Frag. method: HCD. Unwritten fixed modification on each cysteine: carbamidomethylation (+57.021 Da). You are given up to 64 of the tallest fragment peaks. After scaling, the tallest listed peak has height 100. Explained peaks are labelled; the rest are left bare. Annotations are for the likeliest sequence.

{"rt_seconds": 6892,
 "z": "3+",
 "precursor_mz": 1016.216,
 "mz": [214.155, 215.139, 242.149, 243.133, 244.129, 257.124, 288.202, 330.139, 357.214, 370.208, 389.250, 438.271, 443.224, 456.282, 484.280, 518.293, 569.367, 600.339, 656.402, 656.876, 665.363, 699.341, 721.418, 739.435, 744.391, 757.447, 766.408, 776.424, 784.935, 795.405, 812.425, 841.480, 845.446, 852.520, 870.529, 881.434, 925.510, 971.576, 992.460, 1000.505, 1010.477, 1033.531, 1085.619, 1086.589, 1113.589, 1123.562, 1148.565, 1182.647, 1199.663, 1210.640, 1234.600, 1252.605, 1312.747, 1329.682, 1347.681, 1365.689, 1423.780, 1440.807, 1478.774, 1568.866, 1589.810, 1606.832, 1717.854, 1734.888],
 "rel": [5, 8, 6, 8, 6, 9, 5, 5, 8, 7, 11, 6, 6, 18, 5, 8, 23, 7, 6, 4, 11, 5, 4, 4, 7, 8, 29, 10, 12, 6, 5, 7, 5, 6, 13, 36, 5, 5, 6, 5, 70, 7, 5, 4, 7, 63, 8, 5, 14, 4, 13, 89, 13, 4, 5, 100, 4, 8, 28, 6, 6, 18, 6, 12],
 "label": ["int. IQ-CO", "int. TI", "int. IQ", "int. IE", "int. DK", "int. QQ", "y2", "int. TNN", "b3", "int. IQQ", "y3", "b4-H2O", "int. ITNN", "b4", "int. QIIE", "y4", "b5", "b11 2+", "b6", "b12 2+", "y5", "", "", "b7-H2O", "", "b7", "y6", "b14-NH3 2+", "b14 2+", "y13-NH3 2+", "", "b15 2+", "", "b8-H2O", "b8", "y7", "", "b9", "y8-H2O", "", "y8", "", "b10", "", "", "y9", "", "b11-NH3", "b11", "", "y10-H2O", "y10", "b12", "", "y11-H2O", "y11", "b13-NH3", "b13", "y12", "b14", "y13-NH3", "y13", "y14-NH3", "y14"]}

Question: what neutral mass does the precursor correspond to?
Computed: 3045.626 Da. Method: (m/z − 1.00728) × 3.

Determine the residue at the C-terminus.
Arginine (R).

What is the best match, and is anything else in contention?
- IDKVISTITNNIQQIIEIEDTFETLR - 99%

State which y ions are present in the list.
y2, y3, y4, y5, y6, y7, y8, y9, y10, y11, y12, y13 and y14.